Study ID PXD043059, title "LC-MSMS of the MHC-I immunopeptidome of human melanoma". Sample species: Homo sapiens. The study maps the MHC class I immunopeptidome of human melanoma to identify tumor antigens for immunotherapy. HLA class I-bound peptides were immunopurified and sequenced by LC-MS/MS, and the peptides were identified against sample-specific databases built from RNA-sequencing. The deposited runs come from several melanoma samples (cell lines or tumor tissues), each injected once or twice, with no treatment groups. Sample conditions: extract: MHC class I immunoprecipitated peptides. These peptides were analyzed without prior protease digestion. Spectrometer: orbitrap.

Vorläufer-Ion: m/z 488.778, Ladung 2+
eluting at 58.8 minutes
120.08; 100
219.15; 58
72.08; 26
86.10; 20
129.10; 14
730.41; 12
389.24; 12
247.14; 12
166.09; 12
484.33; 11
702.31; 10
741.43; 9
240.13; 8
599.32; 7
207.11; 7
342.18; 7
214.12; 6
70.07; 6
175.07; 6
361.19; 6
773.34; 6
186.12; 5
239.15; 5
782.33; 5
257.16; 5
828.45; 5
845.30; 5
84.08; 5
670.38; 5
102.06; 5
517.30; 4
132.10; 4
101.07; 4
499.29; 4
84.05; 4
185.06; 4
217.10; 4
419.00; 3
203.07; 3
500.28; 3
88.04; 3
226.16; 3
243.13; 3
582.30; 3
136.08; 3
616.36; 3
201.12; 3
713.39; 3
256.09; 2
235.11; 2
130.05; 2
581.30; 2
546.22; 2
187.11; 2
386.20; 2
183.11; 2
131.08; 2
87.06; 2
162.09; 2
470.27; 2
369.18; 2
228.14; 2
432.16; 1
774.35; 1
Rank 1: FVNVQKEL
Chance of being right: 98%
Also possible: none in contention
Modified residues: none
Chemical formula: C45H73N11O13
Calculated mass: 975.5389 Da
Bonds covered: 5 of 7
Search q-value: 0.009
Protein match: Ribosomal biogenesis factor (RBIS, Q8N0T1)
Position in protein: 54-61
Species: Homo sapiens
Assignments:
120.08; 100 "imm F"
219.15; 58 "a2"
72.08; 26 "imm V"
86.10; 20 "imm L/I"
129.10; 14 "?"
730.41; 12 "y6"
389.24; 12 "y3"
247.14; 12 "b2"
166.09; 12 "?"
484.33; 11 "?"
702.31; 10 "?"
741.43; 9 "?"
240.13; 8 "?"
599.32; 7 "?"
207.11; 7 "?"
342.18; 7 "internal NVQ"
214.12; 6 "internal VN"
70.07; 6 "?"
175.07; 6 "?"
361.19; 6 "b3"
773.34; 6 "?"
186.12; 5 "internal VN-28"
239.15; 5 "?"
782.33; 5 "?"
257.16; 5 "internal QK"
828.45; 5 "?"
845.30; 5 "?"
84.08; 5 "imm K-17"
670.38; 5 "?"
102.06; 5 "imm E"
517.30; 4 "y4"
132.10; 4 "y1"
101.07; 4 "imm Q"
499.29; 4 "y4-18"
84.05; 4 "imm E-18"
185.06; 4 "?"
217.10; 4 "?"
419.00; 3 "?"
203.07; 3 "?"
500.28; 3 "y4-17"
88.04; 3 "?"
226.16; 3 "?"
243.13; 3 "y2-18"
582.30; 3 "?"
136.08; 3 "?"
616.36; 3 "y5"
201.12; 3 "?"
713.39; 3 "y6-17"
256.09; 2 "?"
235.11; 2 "?"
130.05; 2 "?"
581.30; 2 "?"
546.22; 2 "?"
187.11; 2 "?"
386.20; 2 "internal QKE"
183.11; 2 "?"
131.08; 2 "?"
87.06; 2 "imm N"
162.09; 2 "?"
470.27; 2 "internal NVQK"
369.18; 2 "?"
228.14; 2 "internal VQ"
432.16; 1 "?"
774.35; 1 "?"